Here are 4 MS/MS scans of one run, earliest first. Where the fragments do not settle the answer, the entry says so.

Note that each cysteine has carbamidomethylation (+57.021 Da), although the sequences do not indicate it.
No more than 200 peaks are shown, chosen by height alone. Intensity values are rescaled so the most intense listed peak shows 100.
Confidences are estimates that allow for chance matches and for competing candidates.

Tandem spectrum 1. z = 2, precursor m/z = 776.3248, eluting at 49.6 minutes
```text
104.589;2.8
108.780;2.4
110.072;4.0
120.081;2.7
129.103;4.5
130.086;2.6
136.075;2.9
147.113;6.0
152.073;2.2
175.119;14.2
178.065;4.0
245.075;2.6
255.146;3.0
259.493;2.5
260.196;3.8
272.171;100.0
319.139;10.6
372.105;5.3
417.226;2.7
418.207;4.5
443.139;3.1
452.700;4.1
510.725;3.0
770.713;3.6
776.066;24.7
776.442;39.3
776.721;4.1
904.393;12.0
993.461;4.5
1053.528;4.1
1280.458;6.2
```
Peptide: unidentified

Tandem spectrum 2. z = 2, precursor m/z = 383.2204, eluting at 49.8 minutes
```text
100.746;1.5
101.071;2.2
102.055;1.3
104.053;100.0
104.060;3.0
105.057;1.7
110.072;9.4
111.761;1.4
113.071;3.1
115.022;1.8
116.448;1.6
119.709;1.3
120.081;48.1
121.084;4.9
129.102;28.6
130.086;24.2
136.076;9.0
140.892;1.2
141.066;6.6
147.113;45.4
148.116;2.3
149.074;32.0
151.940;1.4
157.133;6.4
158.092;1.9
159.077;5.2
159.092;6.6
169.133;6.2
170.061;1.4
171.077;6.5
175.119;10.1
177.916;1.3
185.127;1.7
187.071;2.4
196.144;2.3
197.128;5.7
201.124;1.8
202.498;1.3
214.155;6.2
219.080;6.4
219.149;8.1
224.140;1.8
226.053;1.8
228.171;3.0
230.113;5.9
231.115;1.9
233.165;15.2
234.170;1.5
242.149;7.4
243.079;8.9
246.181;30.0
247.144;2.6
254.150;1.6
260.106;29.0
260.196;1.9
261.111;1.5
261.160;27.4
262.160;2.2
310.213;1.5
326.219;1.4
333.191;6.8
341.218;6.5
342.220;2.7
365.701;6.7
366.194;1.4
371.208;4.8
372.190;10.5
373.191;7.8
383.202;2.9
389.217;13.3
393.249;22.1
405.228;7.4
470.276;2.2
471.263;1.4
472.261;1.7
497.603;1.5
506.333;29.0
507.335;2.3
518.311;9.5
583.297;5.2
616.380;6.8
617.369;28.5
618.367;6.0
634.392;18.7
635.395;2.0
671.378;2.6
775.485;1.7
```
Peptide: unidentified

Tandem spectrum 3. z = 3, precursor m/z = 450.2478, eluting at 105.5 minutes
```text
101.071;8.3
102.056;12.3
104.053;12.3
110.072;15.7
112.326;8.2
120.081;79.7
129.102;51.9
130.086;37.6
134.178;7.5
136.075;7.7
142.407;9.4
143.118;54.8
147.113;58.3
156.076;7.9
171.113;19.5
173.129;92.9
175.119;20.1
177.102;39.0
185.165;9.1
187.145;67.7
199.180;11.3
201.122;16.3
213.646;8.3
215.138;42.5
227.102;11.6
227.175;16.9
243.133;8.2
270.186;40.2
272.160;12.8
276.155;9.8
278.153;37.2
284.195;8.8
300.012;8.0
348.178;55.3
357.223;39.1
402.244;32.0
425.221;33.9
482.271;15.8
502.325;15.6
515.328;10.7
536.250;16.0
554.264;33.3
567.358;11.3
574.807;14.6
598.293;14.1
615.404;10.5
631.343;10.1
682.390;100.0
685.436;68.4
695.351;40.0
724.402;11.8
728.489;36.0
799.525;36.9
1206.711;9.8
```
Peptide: SLSYLMKIHEK (moderate, 65%)
Assigned peaks:
imm. E: 102.056
imm. M: 104.053
imm. H: 110.072
y1-H2O: 129.102
y1-NH3: 130.086
imm. Y: 136.075
y1: 147.113
a2: 173.129
b2: 201.122
y2: 276.155
y9(2+): 574.807
y10(2+): 631.343
b6: 695.351

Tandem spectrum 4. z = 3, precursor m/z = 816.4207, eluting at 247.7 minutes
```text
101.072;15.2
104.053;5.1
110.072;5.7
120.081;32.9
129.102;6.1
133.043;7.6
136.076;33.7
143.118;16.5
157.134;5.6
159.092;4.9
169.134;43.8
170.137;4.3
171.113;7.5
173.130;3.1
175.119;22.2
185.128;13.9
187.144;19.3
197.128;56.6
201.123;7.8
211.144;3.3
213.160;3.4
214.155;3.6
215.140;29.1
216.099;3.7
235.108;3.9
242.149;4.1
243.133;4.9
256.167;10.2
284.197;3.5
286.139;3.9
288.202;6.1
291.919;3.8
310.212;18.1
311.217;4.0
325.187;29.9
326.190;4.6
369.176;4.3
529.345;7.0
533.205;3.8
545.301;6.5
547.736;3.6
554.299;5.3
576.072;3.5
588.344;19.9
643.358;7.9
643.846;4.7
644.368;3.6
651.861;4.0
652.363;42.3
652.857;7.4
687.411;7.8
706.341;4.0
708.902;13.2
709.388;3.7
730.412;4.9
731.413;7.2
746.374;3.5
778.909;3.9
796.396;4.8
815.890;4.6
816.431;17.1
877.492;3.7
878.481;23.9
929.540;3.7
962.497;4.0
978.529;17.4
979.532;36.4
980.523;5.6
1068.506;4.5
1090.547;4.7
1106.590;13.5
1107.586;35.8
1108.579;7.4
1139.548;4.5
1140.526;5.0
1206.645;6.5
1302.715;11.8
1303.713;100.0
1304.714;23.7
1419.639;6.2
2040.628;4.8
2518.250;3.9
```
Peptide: not identified

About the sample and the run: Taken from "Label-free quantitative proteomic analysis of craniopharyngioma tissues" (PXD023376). Source organism: Homo sapiens. Recorded for this sample: material: tumor tissue; clinical group: adamantinomatous craniopharyngioma. The proteins underwent trypsin digestion. Fragmentation was carried out by HCD, with Q Exactive Plus as the instrument.